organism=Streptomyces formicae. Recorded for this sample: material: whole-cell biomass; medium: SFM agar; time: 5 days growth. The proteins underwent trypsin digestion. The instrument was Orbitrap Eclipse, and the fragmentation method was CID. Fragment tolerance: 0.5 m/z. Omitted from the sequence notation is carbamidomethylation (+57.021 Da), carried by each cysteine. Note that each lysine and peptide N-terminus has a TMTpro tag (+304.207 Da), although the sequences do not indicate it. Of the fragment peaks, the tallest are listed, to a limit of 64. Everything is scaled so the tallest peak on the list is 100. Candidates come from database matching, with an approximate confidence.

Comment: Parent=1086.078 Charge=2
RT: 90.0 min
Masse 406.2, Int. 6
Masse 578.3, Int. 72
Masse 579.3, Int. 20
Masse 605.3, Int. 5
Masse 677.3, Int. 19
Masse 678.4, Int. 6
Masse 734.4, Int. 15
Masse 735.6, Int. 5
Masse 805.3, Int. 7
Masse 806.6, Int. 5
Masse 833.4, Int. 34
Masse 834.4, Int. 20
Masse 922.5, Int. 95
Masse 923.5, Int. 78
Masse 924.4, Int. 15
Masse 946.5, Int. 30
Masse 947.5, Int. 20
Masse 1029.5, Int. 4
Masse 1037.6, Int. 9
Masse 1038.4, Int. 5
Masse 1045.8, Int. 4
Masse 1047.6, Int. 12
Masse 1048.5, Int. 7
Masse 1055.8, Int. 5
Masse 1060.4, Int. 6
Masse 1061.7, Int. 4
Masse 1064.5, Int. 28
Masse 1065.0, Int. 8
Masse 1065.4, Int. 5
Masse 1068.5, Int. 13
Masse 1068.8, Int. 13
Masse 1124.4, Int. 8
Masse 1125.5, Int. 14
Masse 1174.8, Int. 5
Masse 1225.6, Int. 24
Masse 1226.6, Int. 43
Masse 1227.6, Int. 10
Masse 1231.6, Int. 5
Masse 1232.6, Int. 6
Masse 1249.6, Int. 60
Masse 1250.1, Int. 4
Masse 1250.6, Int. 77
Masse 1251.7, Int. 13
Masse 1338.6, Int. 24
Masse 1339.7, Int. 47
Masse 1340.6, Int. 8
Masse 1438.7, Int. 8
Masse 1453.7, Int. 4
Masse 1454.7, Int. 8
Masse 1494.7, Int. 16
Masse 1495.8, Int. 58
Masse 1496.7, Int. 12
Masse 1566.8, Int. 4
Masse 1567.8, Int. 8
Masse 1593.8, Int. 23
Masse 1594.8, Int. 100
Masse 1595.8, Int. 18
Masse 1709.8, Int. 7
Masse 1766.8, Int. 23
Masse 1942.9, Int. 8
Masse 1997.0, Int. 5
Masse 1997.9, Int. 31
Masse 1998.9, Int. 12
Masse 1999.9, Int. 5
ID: TGDVGVITSDGFLTLTDR [very strong]
PTMs: only the fixed ones | Elemental formula: C88[13C]7H156N22[15N]2O33 | Calculated monoisotopic mass: 2170.1442 Da | Backbone bonds with an ion: 12 of 17 | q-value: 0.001 | Precursor neutral mass: 2170.141 Da | Residues whose order the peaks leave open: G2-D3, G11-F12, T14-D17
Explained peaks:
y5 605.3
y8 922.5
y9 1037.6
y10 1124.4
y11 1225.6
y12 1338.6
y14 1494.7
y15 1593.8
b1 406.2
b3 578.3
b4 677.3
b5 734.4
b6 833.4
b7 946.5
b8 1047.6
b10 1249.6
b12 1453.7
b13 1566.8
b17 1997.0
b8-H2O 1029.5
b10-H2O 1231.6
b10-NH3 1232.6
a6 805.3
b3 iso1 579.3
b4 iso1 678.4
b5 iso1 735.6
b6 iso1 834.4
b7 iso1 947.5
y9 iso1 1038.4
b8 iso1 1048.5